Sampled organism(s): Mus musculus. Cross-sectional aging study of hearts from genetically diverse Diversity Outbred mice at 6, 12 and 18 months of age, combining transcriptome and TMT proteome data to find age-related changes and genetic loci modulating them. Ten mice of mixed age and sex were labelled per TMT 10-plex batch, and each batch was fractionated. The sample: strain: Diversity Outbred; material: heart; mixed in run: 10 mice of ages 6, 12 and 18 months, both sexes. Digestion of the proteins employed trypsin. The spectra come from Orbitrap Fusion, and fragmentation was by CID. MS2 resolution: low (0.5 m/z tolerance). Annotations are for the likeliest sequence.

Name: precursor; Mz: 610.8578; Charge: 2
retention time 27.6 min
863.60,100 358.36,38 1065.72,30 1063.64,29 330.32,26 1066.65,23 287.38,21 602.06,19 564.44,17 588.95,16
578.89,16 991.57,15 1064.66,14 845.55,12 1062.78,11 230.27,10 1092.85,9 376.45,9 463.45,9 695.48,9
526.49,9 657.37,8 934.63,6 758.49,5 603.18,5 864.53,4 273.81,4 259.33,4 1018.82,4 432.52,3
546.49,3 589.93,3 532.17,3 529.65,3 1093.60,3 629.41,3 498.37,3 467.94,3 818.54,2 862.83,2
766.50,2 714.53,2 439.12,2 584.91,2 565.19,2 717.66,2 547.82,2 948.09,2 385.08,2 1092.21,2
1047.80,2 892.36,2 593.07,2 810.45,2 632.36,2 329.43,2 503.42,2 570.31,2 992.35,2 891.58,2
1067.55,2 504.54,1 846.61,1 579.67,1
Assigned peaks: {"y1": 376.45, "y2": 463.45, "y3": 564.44, "y4": 695.48, "y5": 766.50, "y6": 863.60, "y6 2+": 432.52, "y7": 934.63, "y7 2+": 467.94, "b1": 287.38, "b2": 358.36, "b4": 526.49, "b5": 657.37, "b6": 758.49, "b7": 845.55, "y3-H2O": 546.49, "a1": 259.33, "a2": 330.32, "a4": 498.37, "a5": 629.41, "precursor-H2O 2+": 602.06, "y6 iso1": 864.53}
Possible identities: {"(+229.16)-GAPAMTSK(+229.16)": "99%"}
Molecular formula: C47[13C]8H95N11[15N]2O15S
Precursor error: +0.8 ppm
Explained intensity: 56%
Protein's organism: Mus musculus
Precursor neutral mass: 1219.701 Da
Stretches of unproven order: none